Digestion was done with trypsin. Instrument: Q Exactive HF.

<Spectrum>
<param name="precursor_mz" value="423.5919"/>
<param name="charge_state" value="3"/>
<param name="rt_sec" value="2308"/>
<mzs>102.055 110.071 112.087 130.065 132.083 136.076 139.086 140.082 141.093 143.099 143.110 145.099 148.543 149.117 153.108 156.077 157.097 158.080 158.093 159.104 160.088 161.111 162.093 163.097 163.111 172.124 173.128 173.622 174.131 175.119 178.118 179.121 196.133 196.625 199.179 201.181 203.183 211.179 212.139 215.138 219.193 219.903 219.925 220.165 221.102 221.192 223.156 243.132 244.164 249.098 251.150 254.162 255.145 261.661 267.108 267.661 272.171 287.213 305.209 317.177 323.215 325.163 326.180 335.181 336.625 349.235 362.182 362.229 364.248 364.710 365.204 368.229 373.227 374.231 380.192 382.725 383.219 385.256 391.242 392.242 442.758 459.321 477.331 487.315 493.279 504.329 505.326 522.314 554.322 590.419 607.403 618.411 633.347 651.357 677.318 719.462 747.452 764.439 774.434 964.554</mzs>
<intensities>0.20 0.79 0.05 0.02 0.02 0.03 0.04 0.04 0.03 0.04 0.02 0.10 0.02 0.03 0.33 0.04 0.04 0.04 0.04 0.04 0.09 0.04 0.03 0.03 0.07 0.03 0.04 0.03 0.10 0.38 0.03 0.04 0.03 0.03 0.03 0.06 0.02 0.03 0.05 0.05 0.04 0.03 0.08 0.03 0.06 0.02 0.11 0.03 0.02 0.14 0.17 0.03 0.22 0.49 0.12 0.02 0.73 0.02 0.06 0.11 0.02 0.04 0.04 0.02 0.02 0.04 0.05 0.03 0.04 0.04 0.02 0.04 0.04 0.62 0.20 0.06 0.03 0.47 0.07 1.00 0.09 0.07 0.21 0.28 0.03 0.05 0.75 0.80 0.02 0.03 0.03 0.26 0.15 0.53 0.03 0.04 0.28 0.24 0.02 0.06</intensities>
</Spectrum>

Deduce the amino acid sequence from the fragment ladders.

The 3+ precursor at m/z 423.5919 corresponds to a neutral mass of 1267.754 Da.

Beginning at water plus a proton (19.018), read the y ions from the C-terminus:
y1 175.119: +156.101 = R
y2 272.171: +97.052 = P
y3 385.256: +113.085 = L/I
y4 522.314: +137.058 = H
y5 651.357: +129.043 = E
y6 764.439: +113.082 = L/I
Spacing between the final y ion and MH+: 504.32 = a gap, perhaps L/I + S, or T + V, after taking off the terminal +304.21

b series read N-terminus first; origin at a proton (1.007):
b1 392.242: +391.235 = S with the terminal +304.21
b2 505.326: +113.084 = L/I
b3 618.411: +113.085 = L/I
b4 747.452: +129.041 = E

With a calculated mass of 1267.756 Da, [iTRAQ8plex]-SILEHLPR is the matched peptide. The steps do not tell L from I, so the letters chosen there are not shown by the ladders.

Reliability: confident, 99%
Interpreted peaks: Imm-E 102.055, Imm-H 110.071, Imm-R-NH3 112.087, y1-NH3 158.093, y1 175.119, int(LE-CO) 215.138, int(HL-CO) 223.156, int(LE) 243.132, int(EH-H2O) 249.098, int(HL) 251.150, y2-H2O 254.162, y2-NH3 255.145, y4^2+ 261.661, int(EH) 267.108, y2 272.171, y5-H2O^2+ 317.177, y5^2+ 326.180, int(LEH-H2O) 362.182, a1 364.248, y3-NH3 368.229, int(LEH) 380.192, y6^2+ 382.725, y3 385.256, b1 392.242, b5^2+ 442.758, a2 477.331, b2-H2O 487.315, int(ILEH) 493.279, b2 505.326, y4 522.314, a3 590.419, b3 618.411, y5-H2O 633.347, y5 651.357, a4 719.462, b4 747.452, y6 764.439